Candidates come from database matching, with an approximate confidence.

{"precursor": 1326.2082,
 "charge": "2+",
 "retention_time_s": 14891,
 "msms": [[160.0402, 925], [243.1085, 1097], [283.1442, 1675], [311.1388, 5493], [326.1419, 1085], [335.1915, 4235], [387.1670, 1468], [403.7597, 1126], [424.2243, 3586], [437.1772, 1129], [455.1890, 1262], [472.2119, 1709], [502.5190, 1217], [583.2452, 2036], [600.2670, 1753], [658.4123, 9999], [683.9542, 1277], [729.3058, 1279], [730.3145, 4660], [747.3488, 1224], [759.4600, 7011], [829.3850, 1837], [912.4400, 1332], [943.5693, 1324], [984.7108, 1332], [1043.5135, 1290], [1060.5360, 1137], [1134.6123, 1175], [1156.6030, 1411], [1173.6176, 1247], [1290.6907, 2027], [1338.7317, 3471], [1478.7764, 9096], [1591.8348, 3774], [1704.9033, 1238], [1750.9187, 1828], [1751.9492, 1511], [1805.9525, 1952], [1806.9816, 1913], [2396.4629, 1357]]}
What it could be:
1) QNTQQFVTLISTTMDAITPLISTK (prob. 0.90)
Formula: C116H195N29O39S
Error: +4.9 ppm
Source protein: Exportin-6 (XPO6, Q96QU8)
Position in protein: 645-668
Fragment ions: 335.1915 = y(3), 658.4123 = y(6), 759.4600 = y(7), 943.5693 = y(9), 1290.6907 = y(12), 1478.7764 = y(14), 1591.8348 = y(15), 1704.9033 = y(16), 1805.9525 = y(17), 243.1085 = b(2), 472.2119 = b(4), 600.2670 = b(5), 747.3488 = b(6), 1060.5360 = b(9), 1173.6176 = b(10), 326.1419 = b(3)-18, 455.1890 = b(4)-17, 583.2452 = b(5)-17, 730.3145 = b(6)-17, 829.3850 = b(7)-17, 1043.5135 = b(9)-17, 1156.6030 = b(10)-17

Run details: Biological source: Homo sapiens. Conditions of this sample: material: cell line; strain: DOV13. Cleaved with trypsin. Fragmented using HCD.